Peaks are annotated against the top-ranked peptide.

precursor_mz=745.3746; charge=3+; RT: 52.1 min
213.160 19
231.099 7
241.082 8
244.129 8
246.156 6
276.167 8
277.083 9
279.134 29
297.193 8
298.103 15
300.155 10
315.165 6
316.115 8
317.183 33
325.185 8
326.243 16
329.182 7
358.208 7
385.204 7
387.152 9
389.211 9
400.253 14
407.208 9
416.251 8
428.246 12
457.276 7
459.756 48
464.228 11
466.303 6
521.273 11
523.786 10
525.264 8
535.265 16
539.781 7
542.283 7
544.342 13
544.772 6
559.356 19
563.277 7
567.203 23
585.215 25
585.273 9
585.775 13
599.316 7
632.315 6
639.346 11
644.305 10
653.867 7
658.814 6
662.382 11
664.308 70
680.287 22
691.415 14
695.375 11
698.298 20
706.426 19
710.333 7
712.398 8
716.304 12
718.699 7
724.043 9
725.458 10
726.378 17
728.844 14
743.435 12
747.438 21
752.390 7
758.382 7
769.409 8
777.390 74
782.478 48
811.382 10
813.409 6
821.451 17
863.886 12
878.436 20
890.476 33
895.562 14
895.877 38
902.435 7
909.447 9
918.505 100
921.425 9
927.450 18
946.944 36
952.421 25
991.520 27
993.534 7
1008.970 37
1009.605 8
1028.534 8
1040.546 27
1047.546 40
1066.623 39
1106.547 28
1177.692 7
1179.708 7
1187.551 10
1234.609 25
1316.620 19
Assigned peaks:
ion	m/z
y8	918.505
y8++	459.756
y9	1047.546
b10	1040.546
y6	706.426
b12	1316.620
y5	559.356
b9	927.450
y7	821.451
b7	726.378
b11-NH3++	585.775
b6	639.346
b9++	464.228
b9-H2O	909.447
b8++	407.208
precursor-CH4SO+++	724.043
b8	813.409
SNL internal	315.165
y2	246.156
b12++	658.814
Plausible peptides:
#1 SSLHTISSNLM(ox)EPDFSLLAR: 0.99
PTMs: oxidation on M11
Formula: C96H156N26O33S

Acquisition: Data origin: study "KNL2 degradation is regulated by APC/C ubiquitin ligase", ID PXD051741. The sample material stems from Arabidopsis thaliana. Recorded for this sample: extract: IgG bead affinity purification, in-gel tryptic digest. The digest was prepared with trypsin. Spectra were acquired on maXis.